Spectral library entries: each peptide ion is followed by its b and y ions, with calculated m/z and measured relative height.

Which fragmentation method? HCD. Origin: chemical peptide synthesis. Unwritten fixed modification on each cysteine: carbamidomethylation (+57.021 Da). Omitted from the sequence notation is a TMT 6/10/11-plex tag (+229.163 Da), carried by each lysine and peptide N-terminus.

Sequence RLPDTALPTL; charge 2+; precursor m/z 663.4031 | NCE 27
(233.150 70) y2
(330.202 999) y3
(386.271 30) b1
(406.745 30) b5 2+
(442.264 90) b6 2+
(443.286 70) y4
(498.806 669) b7 2+
(547.332 240) b8 2+
(597.856 410) b9 2+
(615.371 30) y6
(711.435 120) b4
(883.520 70) b6
(996.604 569) b7
(1194.704 10) b9

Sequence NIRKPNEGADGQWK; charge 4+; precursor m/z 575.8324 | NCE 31
(376.276 411) y1
(437.603 118) b7 3+
(518.632 999) b10 3+
(537.639 118) b11 3+
(562.355 529) y2
(580.325 764) b12 3+
(642.351 118) b13 3+
(747.435 235) y4
(777.444 59) b10 2+
(805.954 59) b11 2+
(869.984 176) b12 2+

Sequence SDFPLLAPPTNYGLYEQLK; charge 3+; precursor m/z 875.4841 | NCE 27
(309.213 10) y3 2+
(376.276 200) y1
(432.229 20) b2
(455.266 10) y5 2+
(489.360 100) y2
(540.319 10) y7 2+
(579.298 60) b3
(617.418 90) y3
(621.850 10) y8 2+
(746.461 110) y4
(777.922 20) y11 2+
(789.434 140) b5
(826.448 999) y12 2+
(861.967 50) y13 2+
(902.518 200) b6
(909.524 140) y5
(973.556 819) b7
(1022.608 20) y6
(1079.630 80) y7
(1242.693 20) y8
(1554.837 10) y11
(1651.889 20) y12

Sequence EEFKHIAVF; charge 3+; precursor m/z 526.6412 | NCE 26
(166.086 60) y1
(265.155 100) y2
(488.255 20) b2
(496.794 240) b4 2+
(565.324 999) b5 2+
(621.866 300) b6 2+
(657.385 400) b7 2+
(706.919 100) b8 2+

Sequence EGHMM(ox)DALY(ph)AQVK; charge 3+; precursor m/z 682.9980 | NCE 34
(277.150 70) b3 2+
(342.670 90) b4 2+
(359.213 20) b1
(376.276 549) y1
(416.188 110) b5 2+
(416.234 10) b2
(473.702 819) b6 2+
(475.344 370) y2
(509.220 999) b7 2+
(515.780 20) y6 2+
(551.299 10) y7 2+
(553.293 190) b3
(565.762 230) b8 2+
(603.403 250) y3
(674.440 410) y4
(684.334 70) b4
(687.277 260) b9 2+
(722.796 70) b10 2+
(786.825 20) b11 2+
(831.369 10) b5
(917.469 160) y5
(946.396 30) b6
(1017.433 30) b7
(1030.554 60) y6
(1101.591 20) y7
(1130.517 10) b8

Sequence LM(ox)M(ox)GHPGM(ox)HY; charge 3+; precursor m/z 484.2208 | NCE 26
(182.081 270) y1
(310.628 180) y5 2+
(319.140 110) y2
(343.254 30) b1
(379.158 30) y6 2+
(416.206 460) b5 2+
(490.290 70) b2
(493.243 70) b7 2+
(523.197 60) y4
(566.761 210) b8 2+
(620.250 999) y5
(635.291 340) b9 2+
(637.325 40) b3
(694.347 220) b4
(757.309 40) y6
(831.405 130) b5

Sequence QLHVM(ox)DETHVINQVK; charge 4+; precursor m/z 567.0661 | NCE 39
(304.690 310) b3 2+
(354.224 130) b4 2+
(358.229 190) b1
(376.276 999) y1
(427.741 140) b5 2+
(446.222 559) b9 3+
(471.313 320) b2
(475.344 579) y2
(479.245 60) b10 3+
(485.255 260) b6 2+
(516.940 20) b11 3+
(549.776 460) b7 2+
(554.954 50) b12 3+
(600.300 609) b8 2+
(603.403 260) y3
(608.372 290) b3
(668.829 400) b9 2+
(707.440 140) b4
(717.446 639) y4
(830.530 240) y5
(929.598 40) y6
(1098.545 30) b7
(1199.593 70) b8

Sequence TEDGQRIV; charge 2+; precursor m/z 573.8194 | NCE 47
(118.086 50) y1
(231.170 110) y2
(331.218 240) b1
(387.271 100) y3
(458.738 160) b6 2+
(460.260 370) b2
(515.330 30) y4
(572.352 999) y5
(575.287 919) b3
(632.309 370) b4
(687.378 110) y6
(760.367 280) b5
(816.421 50) y7

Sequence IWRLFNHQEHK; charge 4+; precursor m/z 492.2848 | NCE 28
(257.171 659) y2 2+
(321.692 106) y3 2+
(341.184 11) y6 3+
(376.276 861) y1
(385.722 117) y4 2+
(399.568 138) b7 3+
(427.902 11) y8 3+
(442.254 372) b8 3+
(454.251 85) y5 2+
(473.297 21) b5 2+
(479.935 64) y9 3+
(485.268 319) b9 3+
(511.272 64) y6 2+
(513.335 765) y2
(529.334 42) b2
(530.319 510) b6 2+
(530.955 106) b10 3+
(541.962 11) y10 3+
(598.848 999) b7 2+
(641.349 85) y8 2+
(642.377 383) y3
(662.877 372) b8 2+
(719.399 64) y9 2+
(727.399 574) b9 2+
(770.436 53) y4
(795.928 21) b10 2+
(945.587 21) b5
(1059.630 117) b6
(1196.689 21) b7

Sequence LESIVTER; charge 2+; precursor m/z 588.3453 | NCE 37
(175.119 999) y1
(304.162 70) y2
(343.254 230) b1
(405.209 80) y3
(472.297 330) b2
(504.278 70) y4
(559.329 729) b3
(617.362 70) y5
(672.413 939) b4
(704.394 370) y6
(771.481 539) b5
(833.436 390) y7
(872.529 200) b6
(1001.572 270) b7

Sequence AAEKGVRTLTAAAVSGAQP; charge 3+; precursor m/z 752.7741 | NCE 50
(116.071 999) y1
(244.129 60) y2
(301.207 260) b1
(315.166 20) y3
(372.244 160) b2
(429.776 60) b4 2+
(458.287 90) b5 2+
(501.287 170) b3
(507.821 150) b6 2+
(585.872 80) b7 2+
(636.395 50) b8 2+
(692.937 80) b9 2+
(743.461 350) b10 2+
(778.980 529) b11 2+
(814.498 460) b12 2+
(850.017 150) b13 2+
(858.545 70) b4
(899.551 30) b14 2+
(915.566 40) b5
(971.578 10) b16 2+
(1014.635 20) b6

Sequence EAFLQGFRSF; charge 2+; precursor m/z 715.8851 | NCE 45
(166.086 150) y1
(253.118 100) y2
(359.213 559) b1
(409.219 70) y3
(430.250 619) b2
(556.288 30) y4
(577.318 999) b3
(613.309 90) y5
(690.402 380) b4
(741.368 50) y6
(818.461 140) b5
(854.452 80) y7
(875.482 140) b6
(1001.520 30) y8
(1022.551 20) b7
(1072.557 120) y9